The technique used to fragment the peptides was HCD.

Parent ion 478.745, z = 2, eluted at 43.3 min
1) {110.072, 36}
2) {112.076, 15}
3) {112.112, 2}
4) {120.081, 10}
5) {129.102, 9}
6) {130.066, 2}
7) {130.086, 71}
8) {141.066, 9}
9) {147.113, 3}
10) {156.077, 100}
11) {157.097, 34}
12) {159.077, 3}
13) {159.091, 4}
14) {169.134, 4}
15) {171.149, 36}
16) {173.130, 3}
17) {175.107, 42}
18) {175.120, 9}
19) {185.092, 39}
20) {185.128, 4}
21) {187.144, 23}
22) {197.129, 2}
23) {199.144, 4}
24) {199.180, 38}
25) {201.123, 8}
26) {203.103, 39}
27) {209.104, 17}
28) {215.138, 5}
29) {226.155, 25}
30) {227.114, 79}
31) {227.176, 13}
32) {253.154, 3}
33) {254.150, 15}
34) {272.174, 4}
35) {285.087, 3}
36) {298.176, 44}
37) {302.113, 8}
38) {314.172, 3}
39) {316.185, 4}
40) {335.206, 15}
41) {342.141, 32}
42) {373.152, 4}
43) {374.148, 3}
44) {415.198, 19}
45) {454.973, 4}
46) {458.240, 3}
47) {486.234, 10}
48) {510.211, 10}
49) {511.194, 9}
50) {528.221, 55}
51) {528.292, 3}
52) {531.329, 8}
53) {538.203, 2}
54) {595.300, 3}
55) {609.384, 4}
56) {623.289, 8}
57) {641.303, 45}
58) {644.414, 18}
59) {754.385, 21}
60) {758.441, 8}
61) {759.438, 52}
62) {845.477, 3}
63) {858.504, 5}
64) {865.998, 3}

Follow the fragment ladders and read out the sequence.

The precursor sits at m/z 478.745 with charge 2+, so the neutral mass is 955.475 Da.

Take water plus a proton (19.018) as the start and read the y series from the C-terminus:
y1 156.077: +137.059 = H
y2 227.114: +71.037 = A
y3 342.141: +115.027 = D
y4 528.221: +186.080 = W
y5 641.303: +113.082 = L/I
y6 754.385: +113.082 = L/I
Remaining mass between the last y ion and MH+: 202.10 = possibly T + T

b ladder, read from the N-terminal end, beginning with a proton (1.007):
b2 203.103: +202.096 = a gap that could be A + M, or T + T
b3 316.185: +113.082 = L/I

Result: [202.096 Da]LLWDAH, incomplete where a mass is shown. L = Leu or Ile.

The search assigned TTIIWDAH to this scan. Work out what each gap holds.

The gap of 202.096 is TT, calculated 202.095.
Its calculated mass is 955.476 Da, and the precursor gives 955.475.

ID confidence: 0.99
Identified fragments: 110.072 is imm H | 156.077 is y(1)+ | 159.091 is imm W | 175.107 is a(2)+ | 185.092 is b(2)-H2O+ | 187.144 is internal TI-CO | 197.129 is internal TI-H2O | 199.180 is internal II-CO | 203.103 is b(2)+ | 209.104 is y(2)-H2O+ | 215.138 is internal TI | 227.114 is y(2)+ | 227.176 is internal II | 298.176 is b(3)-H2O+ | 302.113 is internal WD | 316.185 is b(3)+ | 342.141 is y(3)+ | 373.152 is internal WDA | 415.198 is internal IWD | 486.234 is internal IWDA | 510.211 is y(4)-H2O+ | 528.221 is y(4)+ | 623.289 is y(5)-H2O+ | 641.303 is y(5)+ | 754.385 is y(6)+